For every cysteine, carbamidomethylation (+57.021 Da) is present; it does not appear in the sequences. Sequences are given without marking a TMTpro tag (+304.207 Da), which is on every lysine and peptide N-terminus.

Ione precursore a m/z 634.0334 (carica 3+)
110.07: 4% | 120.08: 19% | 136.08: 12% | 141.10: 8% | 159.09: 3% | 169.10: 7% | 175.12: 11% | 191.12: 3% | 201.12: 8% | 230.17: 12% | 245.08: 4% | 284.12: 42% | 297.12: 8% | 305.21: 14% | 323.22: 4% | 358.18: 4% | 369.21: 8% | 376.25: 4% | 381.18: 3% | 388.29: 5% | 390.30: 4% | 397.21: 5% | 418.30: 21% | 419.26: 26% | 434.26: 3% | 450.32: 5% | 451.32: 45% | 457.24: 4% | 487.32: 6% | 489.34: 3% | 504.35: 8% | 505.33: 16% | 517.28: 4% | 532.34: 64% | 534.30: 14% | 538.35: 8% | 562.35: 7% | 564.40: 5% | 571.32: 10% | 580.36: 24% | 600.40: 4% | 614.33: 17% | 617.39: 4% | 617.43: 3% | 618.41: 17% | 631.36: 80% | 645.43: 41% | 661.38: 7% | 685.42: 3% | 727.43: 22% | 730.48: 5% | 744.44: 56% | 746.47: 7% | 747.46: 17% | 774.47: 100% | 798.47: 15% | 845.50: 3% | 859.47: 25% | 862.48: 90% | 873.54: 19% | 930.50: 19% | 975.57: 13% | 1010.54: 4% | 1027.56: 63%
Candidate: NLLEVPADLPPYVR (99%)
Modifications: only the fixed ones; Formula: C82[13C]7H143N19[15N]2O24; Calculated monoisotopic mass: 1899.0790 Da; Precursor mass error: -0.4 ppm; Intensity explained: 60%; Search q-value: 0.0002; Organism: Mus musculus; Order not shown by the fragments: P11-V13
Annotation:
y1 175.12
y4 534.30
y5 631.36
y6 744.44
y7 859.47
y8 930.50
y9 1027.56
b1 419.26
b2 532.34
b3 645.43
b4 774.47
b5 873.54
y4-NH3 517.28
y5-NH3 614.33
y8-NH3 2+ 457.24
y9-NH3 1010.54
a2 504.35
a3 617.43
a4 746.47
int(PA-CO) 141.10
int(PA) 169.10
int(PAD) 284.12
int(PPY) 358.18
int(EVPA) 397.21
immonium Y 136.08
tag ion 305.21

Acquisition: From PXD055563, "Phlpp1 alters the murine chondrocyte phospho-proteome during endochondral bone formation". Species of origin: Mus musculus. Recorded for this sample: material: chondrocytes; extract: total protein (unenriched); fraction: 07. Digest: trypsin. Instrument | Orbitrap Fusion Lumos.